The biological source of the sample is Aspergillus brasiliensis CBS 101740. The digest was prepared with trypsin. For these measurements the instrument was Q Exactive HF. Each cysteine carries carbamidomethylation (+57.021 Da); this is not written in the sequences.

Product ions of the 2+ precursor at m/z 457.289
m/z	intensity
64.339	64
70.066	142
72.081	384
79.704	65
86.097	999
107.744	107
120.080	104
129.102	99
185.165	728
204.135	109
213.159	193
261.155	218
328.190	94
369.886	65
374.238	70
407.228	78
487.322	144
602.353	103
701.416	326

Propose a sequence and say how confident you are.
VIVDLLGGK, probability 99%

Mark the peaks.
[(72.08, "V immonium"), (86.10, "L/I immonium"), (129.10, "y1-H2O"), (185.17, "a2"), (204.14, "y2"), (213.16, "b2"), (261.16, "y3"), (374.24, "y4"), (487.32, "y5"), (602.35, "y6"), (701.42, "y7")]

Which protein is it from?
Gelsolin-like domain-containing protein (ASPBRDRAFT_124819, A0A1L9UKH8), residues 255 to 263.